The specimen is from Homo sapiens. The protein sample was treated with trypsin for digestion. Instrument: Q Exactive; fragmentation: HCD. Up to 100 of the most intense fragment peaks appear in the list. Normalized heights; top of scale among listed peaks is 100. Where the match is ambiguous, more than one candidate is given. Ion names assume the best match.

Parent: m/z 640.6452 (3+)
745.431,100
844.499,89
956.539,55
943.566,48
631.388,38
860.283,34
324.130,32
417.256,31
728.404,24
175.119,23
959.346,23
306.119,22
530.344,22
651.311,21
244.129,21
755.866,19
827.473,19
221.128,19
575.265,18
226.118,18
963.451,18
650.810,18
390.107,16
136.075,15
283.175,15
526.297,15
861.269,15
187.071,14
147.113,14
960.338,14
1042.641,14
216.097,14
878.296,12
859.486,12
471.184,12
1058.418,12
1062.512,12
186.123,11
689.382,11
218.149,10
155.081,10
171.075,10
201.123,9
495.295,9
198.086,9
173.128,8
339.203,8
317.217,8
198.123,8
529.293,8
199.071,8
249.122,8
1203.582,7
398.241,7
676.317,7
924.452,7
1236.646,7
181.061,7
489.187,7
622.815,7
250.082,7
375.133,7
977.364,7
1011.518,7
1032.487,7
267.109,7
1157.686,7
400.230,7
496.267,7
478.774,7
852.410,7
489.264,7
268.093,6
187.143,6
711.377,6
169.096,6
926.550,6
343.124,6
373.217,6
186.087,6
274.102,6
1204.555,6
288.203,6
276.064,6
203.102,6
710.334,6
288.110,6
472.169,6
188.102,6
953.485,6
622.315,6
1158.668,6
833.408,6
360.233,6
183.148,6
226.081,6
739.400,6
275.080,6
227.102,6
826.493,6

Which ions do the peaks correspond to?
ion	m/z
y1	175.119
y2	360.233
y3	417.256
y4	530.344
y5	631.388
y6	745.431
y6^2	373.217
y7	844.499
y8	943.566
y9	1042.641
b2	216.097
b5	489.187
b8	878.296
b9	977.364
y3-17	400.230
y6-17	728.404
y7-18	826.493
y7-17	827.473
y8-17	926.550
b2-18	198.086
b2-17	199.071
b4-17	343.124
b5-18	471.184
b5-17	472.169
b8-18	860.283
b8-17	861.269
b9-18	959.346
b9-17	960.338
b10-18	1058.418
a2	188.102
internal GE	187.071
internal SGE	274.102
internal NC[+57.0215]	275.080
internal C[+57.0215]D	276.064
internal C[+57.0215]DV	375.133
internal NC[+57.0215]D	390.107

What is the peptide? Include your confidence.
QSSGENC[+57.0215]DVVVNTLGK[+57.0215]R - 0.90

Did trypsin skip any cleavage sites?
None present.

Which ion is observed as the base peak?
The peak at m/z 745.431 comes from y6, that is, the last 6 residues (NTLGKR), charge 1+.

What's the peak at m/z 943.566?
Ion: y8. m/z: 943.566. Corresponds to the last 8 residues (VVNTLGKR), charge 1+.